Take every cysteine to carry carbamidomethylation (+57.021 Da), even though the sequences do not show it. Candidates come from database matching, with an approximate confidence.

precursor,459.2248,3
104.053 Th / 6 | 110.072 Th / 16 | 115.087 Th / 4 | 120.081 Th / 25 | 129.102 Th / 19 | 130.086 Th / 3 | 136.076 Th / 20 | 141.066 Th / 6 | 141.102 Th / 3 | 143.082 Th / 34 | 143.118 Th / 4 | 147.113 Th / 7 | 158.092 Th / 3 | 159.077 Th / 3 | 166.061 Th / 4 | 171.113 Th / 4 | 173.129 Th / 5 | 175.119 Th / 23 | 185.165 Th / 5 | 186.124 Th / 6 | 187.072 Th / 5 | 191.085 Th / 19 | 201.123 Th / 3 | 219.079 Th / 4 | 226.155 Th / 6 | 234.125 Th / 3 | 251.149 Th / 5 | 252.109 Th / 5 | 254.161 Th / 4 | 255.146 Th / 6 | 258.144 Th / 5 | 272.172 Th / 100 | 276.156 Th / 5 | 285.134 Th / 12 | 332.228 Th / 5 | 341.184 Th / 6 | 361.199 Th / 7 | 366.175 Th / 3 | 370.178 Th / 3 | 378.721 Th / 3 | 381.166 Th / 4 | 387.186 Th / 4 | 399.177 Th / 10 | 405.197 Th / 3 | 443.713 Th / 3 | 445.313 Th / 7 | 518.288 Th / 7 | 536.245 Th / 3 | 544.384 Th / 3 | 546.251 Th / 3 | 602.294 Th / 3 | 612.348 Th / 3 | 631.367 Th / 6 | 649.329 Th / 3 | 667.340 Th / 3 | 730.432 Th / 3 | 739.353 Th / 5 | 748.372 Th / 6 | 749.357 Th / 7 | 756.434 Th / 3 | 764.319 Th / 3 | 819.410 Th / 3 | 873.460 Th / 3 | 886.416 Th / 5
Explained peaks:
y1	175.119
y2	272.172
y5	612.348
y7	873.460
b2	219.079
b4²⁺	252.109
b6	764.319
y1-NH3	158.092
y2-H2O	254.161
y2-NH3	255.146
a2	191.085
int PK	226.155
int FH	285.134
int PKD	341.184
int FHN	399.177
Imm-M	104.053
Imm-H	110.072
Imm-F	120.081
Peptide candidates:
- SMFHNFPKDPR | 0.95
Elemental formula: C62H90N18O16S | Precursor error: +1.7 ppm | Matched intensity: 50% | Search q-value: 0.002 | Species: Dreissena polymorpha | Neutral mass: 1374.653 Da | Stretches of unproven order: S1-M2, F3-H4, N5-F6, P7-D9
Probable co-eluting peptide: LHDTSIYVLGKK/3 at m/z 458.60, with y1 147.113, b2 251.149, y3 332.228, b3 366.175, y4 445.313, y5 544.384, b6 667.340

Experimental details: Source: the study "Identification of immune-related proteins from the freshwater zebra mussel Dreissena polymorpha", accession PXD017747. Organism: Dreissena polymorpha. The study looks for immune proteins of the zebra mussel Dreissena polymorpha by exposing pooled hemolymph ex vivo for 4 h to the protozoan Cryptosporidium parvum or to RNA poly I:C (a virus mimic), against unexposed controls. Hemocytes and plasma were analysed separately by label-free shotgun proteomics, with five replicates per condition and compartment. The digestion used trypsin. For these measurements the instrument was Q Exactive HF.